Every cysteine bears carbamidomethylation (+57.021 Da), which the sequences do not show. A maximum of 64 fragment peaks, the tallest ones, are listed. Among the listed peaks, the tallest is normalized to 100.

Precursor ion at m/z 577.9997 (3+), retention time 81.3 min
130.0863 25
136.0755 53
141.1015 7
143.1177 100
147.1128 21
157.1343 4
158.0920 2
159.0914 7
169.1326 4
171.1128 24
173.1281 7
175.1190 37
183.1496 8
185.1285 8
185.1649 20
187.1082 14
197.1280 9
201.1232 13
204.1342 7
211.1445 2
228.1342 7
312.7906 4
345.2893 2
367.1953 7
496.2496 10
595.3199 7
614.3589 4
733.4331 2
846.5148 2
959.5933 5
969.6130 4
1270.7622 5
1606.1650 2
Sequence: GIVQM(ox)LDLLRPIYGK [99%]
Modified residues: oxidation on M5
Chemical formula: C79H134N20O21S
Theoretical neutral mass: 1730.9753 Da
Mass error: +1.1 ppm
Matched intensity: 64%
Bonds covered: 7 of 14
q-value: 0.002
Neutral mass: 1730.977 Da
Identified fragments: [(147.1128, "y1"), (204.1342, "y2"), (367.1953, "y3"), (733.4331, "y6"), (846.5148, "y7"), (959.5933, "y8"), (171.1128, "b2"), (130.0863, "y1-NH3"), (187.1082, "y2-NH3"), (143.1177, "a2"), (183.1496, "PI-CO internal"), (211.1445, "PI internal"), (228.1342, "VQ internal"), (136.0755, "imm(Y)")]

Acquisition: Digestion of the proteins employed trypsin. Measurements were performed with Q Exactive as the instrument.